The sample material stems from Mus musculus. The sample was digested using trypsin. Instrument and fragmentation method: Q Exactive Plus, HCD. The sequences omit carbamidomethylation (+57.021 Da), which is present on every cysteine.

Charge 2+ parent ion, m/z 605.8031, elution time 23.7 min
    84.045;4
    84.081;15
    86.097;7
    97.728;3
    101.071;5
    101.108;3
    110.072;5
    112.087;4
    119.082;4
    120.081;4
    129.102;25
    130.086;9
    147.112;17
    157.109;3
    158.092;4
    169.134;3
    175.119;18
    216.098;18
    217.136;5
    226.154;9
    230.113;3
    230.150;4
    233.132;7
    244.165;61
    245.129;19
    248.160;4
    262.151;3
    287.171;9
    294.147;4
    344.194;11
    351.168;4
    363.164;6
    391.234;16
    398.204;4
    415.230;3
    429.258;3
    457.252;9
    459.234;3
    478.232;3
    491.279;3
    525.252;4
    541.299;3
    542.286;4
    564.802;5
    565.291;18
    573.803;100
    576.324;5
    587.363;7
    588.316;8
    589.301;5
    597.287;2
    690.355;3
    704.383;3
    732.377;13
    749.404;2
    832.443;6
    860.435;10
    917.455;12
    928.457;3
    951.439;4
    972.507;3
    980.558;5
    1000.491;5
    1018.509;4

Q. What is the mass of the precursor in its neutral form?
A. Neutral mass = 2 × (m/z − 1.00728) = 1209.592 Da.

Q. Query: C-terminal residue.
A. K, that is, lysine.

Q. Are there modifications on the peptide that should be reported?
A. Yes, the peptide has oxidation on M9.

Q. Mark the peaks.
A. 84.05 (imm(Q-NH3)); 84.08 (imm(K-NH3)); 101.07 (imm(Q)); 101.11 (imm(K)); 112.09 (imm(R-NH3)); 120.08 (imm(F)); 129.10 (y1-H2O); 130.09 (y1-NH3); 147.11 (y1); 230.15 (y2-CH4SO); 287.17 (y3-CH4SO); 294.15 (y2); 351.17 (y3); 415.23 (y4-CH4SO); 429.26 (a4); 457.25 (b4); 459.23 (b8²⁺); 573.80 (parent-CH4SO²⁺); 597.29 (parent-NH3²⁺); 690.36 (y6-CH4SO); 704.38 (a6); 732.38 (b6); 832.44 (a7); 860.44 (b7); 917.46 (b8); 1000.49 (b9-CH4SO)

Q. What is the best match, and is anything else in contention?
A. RNSVFQQGM[Oxidation]K
Probability: 99%
Also possible: none close